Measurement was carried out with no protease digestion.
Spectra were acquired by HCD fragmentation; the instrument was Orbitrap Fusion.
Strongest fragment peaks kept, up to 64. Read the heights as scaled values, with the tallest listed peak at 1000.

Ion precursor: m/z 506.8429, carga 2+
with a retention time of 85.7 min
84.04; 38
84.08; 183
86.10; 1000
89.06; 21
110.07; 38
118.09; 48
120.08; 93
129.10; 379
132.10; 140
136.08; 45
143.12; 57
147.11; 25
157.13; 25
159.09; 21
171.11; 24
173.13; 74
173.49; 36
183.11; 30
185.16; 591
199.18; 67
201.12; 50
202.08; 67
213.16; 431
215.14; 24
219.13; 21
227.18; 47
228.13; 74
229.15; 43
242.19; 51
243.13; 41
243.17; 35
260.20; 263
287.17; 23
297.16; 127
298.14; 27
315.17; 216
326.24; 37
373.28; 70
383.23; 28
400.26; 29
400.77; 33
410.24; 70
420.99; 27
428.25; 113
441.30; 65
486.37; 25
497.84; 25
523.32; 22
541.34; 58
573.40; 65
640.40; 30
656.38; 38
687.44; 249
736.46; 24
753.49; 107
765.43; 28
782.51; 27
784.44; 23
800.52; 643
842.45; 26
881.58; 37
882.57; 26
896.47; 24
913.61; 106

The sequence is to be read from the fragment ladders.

Precursor m/z 506.8429, charge 2+, neutral mass 1011.671 Da.

Reading the y ions from the C-terminus, with water plus a proton (19.018) as the start:
y1 132.10: +113.08 = L/I
y2 260.20: +128.10 = K
y3 373.28: +113.08 = L/I
y4 486.37: +113.09 = L/I
y5 573.40: +87.03 = S
y6 687.44: +114.04 = N
y7 800.52: +113.08 = L/I
y8 913.61: +113.09 = L/I
Beyond the last y ion, up to the whole peptide (MH+): 99.07 = V

Series: b; read from: N-terminus; start: a proton (1.007):
b2 213.16: +212.15 = perhaps L/I + V (order unknown)
b3 326.24: +113.08 = L/I
b ion 640.40: +314.16 = perhaps K + W (order unknown)
b ion 753.49: +113.09 = L/I
b ion 881.58: +128.09 = K
Between the last b ion and the whole peptide (MH+ - H2O): 113.09 = L/I

We match the spectrum to VLINSLIKL, calculated mass 1011.669 Da. The mass differences alone cannot distinguish L from I.

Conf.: confident
What each peak is: {"86.10": "imm(L/I)", "800.52": "y7", "185.16": "a2", "213.16": "b2", "260.20": "y2", "687.44": "y6", "315.17": "internal INS", "84.08": "imm(K-NH3)", "132.10": "y1", "297.16": "internal INS-H2O", "428.25": "internal LINS", "753.49": "b7", "913.61": "y8", "228.13": "internal IN", "173.13": "internal SL-CO", "373.28": "y3", "202.08": "internal NS", "199.18": "internal LI-CO", "441.30": "b8^2", "573.40": "y5", "242.19": "y2-H2O", "201.12": "internal SL", "227.18": "internal LI", "326.24": "b3", "881.58": "b8", "243.17": "y2-NH3", "400.77": "y7^2", "640.40": "b6", "183.11": "internal SL-H2O", "782.51": "y7-H2O", "497.84": "precursor-H2O^2", "486.37": "y4", "736.46": "b7-NH3"}